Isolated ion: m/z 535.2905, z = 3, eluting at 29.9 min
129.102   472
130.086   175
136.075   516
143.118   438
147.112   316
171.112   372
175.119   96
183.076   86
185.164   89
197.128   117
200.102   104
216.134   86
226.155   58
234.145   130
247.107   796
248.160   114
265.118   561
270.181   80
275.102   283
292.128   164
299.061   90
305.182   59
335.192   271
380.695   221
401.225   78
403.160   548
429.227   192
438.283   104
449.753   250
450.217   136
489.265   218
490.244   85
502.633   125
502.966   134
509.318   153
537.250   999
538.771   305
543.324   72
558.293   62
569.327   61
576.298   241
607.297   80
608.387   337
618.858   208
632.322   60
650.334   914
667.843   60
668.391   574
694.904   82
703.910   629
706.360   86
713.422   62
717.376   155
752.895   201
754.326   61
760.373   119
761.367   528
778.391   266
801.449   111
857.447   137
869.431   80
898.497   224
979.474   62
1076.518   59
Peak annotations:
147.112: y1
234.145: y2
305.182: y3
489.265: y5
576.298: y6
801.449: y8
401.225: y8^2
898.497: y9
449.753: y9^2
667.843: y12^2
717.376: y13^2
752.895: y14^2
171.112: b2
270.181: b3
706.360: b6
129.102: y1-H2O
130.086: y1-NH3
216.134: y2-H2O
618.858: y12-H3PO4^2
668.391: y13-H3PO4^2
703.910: y14-H3PO4^2
608.387: b6-H3PO4
143.118: a2
502.633: p-H3PO4^3
226.155: internal PK
502.966: p-H3PO4^3 iso1
First choice: VAVVRT(+79.97)PPKSPSASK
Conf.: strong
Competing matches: none in contention
Molecular formula: C67H119N20O23P
Calculated mass: 1602.8495 Da
Precursor mass error: +0.1 ppm
Protein: Microtubule-associated protein tau (Mapt, P10637)
Protein positions: 518-532
Organism: Mus musculus
Precursor neutral mass: 1602.850 Da

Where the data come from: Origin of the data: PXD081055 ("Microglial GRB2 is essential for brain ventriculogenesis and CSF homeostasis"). In terms of species, the sample is from Mus musculus. The digest was prepared with trypsin. The spectra come from Q Exactive Plus, and fragmentation was by HCD.